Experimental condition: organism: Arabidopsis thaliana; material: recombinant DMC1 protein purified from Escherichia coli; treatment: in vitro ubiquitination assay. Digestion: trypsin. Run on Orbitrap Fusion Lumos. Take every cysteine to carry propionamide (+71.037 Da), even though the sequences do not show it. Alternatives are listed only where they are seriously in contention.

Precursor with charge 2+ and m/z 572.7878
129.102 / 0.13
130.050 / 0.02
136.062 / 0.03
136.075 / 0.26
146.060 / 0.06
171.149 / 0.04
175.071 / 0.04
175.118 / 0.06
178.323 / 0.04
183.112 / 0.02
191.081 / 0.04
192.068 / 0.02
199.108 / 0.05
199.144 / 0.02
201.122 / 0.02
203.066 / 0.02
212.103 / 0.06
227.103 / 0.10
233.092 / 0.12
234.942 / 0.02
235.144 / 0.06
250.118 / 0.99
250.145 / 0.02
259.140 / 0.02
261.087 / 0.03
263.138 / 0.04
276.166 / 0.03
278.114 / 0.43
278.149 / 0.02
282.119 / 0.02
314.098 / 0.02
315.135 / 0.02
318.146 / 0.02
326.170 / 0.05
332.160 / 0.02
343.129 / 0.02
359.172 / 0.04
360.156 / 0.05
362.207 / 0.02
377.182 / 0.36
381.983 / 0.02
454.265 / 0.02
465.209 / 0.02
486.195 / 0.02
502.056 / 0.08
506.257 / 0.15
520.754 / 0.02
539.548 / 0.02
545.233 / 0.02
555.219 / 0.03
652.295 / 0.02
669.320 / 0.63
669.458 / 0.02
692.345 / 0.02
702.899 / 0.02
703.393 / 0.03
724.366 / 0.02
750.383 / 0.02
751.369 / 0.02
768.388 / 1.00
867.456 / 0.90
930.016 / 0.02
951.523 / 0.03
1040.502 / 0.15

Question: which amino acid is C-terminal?
R, that is, arginine.

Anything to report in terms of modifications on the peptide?
The answer is no.

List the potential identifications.
NYVVYETTR (prob. 99%)

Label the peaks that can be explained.
136.075 is imm. Y, 171.149 is VV-CO internal, 175.118 is y1, 199.144 is VV internal, 235.144 is YV-CO internal, 250.118 is a2, 259.140 is y2-NH3, 261.087 is b2-NH3, 263.138 is YV internal, 276.166 is y2, 278.114 is b2, 359.172 is b3-H2O, 360.156 is b3-NH3, 362.207 is YVV internal, 377.182 is b3, 506.257 is y4, 652.295 is y5-NH3, 669.320 is y5, 750.383 is y6-H2O, 751.369 is y6-NH3, 768.388 is y6, 867.456 is y7

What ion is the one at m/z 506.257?
m/z 506.257 represents y4, namely the last 4 residues (ETTR), charge 1+.

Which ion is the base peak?
m/z 768.388: y6, the last 6 residues (VYETTR), charge 1+.

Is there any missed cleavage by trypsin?
Missed sites: 0.